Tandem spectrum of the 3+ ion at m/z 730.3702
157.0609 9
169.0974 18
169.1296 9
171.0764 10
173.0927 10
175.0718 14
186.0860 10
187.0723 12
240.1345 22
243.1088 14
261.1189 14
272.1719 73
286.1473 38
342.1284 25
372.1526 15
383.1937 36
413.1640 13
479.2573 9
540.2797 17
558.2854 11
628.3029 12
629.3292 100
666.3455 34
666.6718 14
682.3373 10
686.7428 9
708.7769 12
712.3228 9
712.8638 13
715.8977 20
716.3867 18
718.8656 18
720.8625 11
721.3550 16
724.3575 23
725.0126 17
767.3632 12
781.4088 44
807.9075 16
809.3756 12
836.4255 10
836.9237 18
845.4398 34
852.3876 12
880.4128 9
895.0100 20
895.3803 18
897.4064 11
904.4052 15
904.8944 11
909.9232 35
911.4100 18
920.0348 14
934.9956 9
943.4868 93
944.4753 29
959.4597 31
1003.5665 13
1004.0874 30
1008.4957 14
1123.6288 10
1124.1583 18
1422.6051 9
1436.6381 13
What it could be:
  SSEPVQHEESIRKPSPEPR - 90%
Elemental formula: C92H149N29O33; Calculated mass: 2188.0873 Da; Intensity explained: 41%; From protein: Tight junction protein 2 (TJP2, Q9UDY2); Protein's organism: Homo sapiens; Order not shown by the fragments: P4-V5, E8-K13, P14-E17, P18-R19
Annotated peaks: {"b2-H2O": 157.0609, "b2": 175.0718, "y2": 272.1719, "b7++": 383.1937, "b6": 628.3029, "y16+++": 629.3292, "y6": 682.3373, "y12++": 712.8638, "precursor-H2O+++": 724.3575, "y13++": 781.4088, "y14-H2O++": 836.4255, "y14-NH3++": 836.9237, "y14++": 845.4398, "y16-NH3++": 934.9956, "y16++": 943.4868, "b17++": 959.4597}

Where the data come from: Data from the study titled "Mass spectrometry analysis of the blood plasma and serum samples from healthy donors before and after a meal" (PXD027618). organism=Homo sapiens. Conditions of this sample: material: blood serum; clinical group: healthy; extract: endogenous peptides (below 10 kDa ultrafiltrate, C18 desalted). Which protease was used? None; the peptides were measured undigested. Measured on Q Exactive HF.